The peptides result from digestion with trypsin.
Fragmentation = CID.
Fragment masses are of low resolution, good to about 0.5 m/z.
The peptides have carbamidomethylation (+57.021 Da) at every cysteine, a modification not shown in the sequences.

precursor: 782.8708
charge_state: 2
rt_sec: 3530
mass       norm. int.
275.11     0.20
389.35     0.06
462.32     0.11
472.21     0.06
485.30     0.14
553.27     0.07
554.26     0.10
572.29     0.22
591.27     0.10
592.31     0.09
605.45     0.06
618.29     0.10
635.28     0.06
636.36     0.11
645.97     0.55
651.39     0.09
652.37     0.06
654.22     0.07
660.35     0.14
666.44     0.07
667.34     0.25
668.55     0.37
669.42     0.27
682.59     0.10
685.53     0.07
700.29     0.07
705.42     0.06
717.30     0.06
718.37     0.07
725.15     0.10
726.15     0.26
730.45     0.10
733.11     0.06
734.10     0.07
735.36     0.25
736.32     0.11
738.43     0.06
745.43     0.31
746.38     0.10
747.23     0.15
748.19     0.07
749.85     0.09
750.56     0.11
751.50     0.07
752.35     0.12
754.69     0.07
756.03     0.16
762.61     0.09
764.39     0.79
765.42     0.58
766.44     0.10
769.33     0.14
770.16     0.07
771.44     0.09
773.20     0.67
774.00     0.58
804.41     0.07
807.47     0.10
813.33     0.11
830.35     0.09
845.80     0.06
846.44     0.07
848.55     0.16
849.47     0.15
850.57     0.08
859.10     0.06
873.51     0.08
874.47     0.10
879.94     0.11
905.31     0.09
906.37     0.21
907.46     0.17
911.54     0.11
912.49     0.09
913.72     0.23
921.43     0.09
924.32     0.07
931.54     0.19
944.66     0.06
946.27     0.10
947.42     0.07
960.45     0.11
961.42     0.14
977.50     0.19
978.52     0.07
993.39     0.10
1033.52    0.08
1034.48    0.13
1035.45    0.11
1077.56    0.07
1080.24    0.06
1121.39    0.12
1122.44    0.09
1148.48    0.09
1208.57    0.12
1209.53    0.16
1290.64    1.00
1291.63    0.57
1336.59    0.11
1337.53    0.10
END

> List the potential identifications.
  NCPSEEIYSPAAVK: 99%

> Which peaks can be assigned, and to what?
y5 = 485.30; y6 = 572.29; y7 = 735.36; y8 = 848.55; y9 = 977.50; y12 = 1290.64; y12^2 = 645.97; b2 = 275.11; b7 = 830.35; b8 = 993.39; y7-NH3 = 718.37; y9-NH3 = 960.45; b6-NH3 = 700.29; b7-NH3 = 813.33; y6-H2O or y10^2 = 554.26; y7+i = 736.32; y9+i = 978.52; y12+i = 1291.63

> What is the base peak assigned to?
m/z 1290.64 = y12; the last 12 residues (PSEEIYSPAAVK), charge 1+.

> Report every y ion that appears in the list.
y5, y6, y7, y8, y9 and y12.

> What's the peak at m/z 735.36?
It is y7 at m/z 735.36: the last 7 residues (YSPAAVK), charge 1+.